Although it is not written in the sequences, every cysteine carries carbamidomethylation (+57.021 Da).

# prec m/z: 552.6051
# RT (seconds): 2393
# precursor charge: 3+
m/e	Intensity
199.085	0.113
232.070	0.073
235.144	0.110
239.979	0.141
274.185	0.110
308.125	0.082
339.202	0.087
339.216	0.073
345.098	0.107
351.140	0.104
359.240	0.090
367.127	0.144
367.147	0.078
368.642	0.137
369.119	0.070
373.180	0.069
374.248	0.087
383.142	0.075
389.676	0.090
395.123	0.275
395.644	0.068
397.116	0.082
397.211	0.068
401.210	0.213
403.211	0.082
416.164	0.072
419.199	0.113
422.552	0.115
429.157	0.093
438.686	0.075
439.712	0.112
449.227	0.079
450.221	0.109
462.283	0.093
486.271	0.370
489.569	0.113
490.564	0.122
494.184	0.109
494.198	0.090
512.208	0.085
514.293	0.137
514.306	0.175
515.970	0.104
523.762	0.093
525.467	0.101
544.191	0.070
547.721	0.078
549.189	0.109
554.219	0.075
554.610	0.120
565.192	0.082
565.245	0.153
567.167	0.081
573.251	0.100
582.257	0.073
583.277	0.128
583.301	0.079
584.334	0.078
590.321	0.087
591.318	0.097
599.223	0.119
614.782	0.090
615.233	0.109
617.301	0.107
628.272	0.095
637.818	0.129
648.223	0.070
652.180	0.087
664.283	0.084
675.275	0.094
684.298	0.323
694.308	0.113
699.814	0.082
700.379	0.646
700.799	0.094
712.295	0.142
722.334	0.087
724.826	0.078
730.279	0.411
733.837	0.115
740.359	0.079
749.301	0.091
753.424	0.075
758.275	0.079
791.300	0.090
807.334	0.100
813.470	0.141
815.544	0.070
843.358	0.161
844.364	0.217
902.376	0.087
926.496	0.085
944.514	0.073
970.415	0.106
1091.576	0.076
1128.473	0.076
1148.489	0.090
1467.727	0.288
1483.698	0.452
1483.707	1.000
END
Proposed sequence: DYHAENLIWLPER
Est. probability: 90%
Other possibilities: none
Molecular formula: C76H110N20O22; Monoisotopic mass: 1654.8104 Da; Share of listed intensity explained: 14%; Bond coverage: 6 of 12; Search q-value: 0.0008; Residues the ladder does not order: D1-H3, A4-N6, P11-R13
Peak assignments: 401.210 = y3; 416.164 = b3; 514.293 = y4; 700.379 = y5; 730.279 = b6; 813.470 = y6; 843.358 = b7

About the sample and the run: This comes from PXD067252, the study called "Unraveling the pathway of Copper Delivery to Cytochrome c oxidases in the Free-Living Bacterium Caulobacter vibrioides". Organism(s): Caulobacter vibrioides NA1000. Sample details: strain: NA1000; material: whole cells. enzyme=trypsin. Instrument of acquisition: timsTOF Pro.